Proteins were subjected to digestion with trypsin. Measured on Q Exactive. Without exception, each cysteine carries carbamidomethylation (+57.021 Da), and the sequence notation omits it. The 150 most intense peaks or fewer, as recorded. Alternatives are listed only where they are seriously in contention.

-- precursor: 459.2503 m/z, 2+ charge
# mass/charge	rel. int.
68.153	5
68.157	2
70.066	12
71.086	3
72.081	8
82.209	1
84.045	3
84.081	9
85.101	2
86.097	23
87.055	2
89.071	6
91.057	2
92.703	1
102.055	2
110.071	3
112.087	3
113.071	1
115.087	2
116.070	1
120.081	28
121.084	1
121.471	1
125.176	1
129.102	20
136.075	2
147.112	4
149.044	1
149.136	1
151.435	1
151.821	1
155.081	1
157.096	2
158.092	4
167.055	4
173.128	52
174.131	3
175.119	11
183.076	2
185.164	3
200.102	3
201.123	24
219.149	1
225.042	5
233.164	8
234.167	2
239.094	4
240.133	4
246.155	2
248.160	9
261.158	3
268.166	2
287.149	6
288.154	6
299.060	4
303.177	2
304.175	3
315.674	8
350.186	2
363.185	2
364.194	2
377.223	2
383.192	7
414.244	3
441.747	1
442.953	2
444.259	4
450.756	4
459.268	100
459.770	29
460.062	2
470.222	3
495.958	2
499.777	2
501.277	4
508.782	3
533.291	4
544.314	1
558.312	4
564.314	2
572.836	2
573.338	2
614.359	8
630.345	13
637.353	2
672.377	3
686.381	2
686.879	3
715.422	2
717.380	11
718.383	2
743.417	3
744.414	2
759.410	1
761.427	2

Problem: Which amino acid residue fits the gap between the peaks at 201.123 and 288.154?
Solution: The gap comes to 87.031. The residue that fits is serine (S), residue mass 87.032.

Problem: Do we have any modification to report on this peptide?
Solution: No, none to report.

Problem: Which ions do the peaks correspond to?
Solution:
70.066 Imm-P
84.081 Imm-K-NH3
86.097 Imm-L/I
129.102 y1-H2O
147.112 y1
173.128 a2
174.131 a2 13C
201.123 b2
248.160 y2
268.166 int PGL
288.154 b3
315.674 y6++
350.186 y7-H2O++
363.185 y3
383.192 int PGLD
533.291 y5
630.345 y6
717.380 y7
718.383 y7 13C

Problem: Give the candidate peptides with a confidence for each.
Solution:
* SLSPGLDTK 99%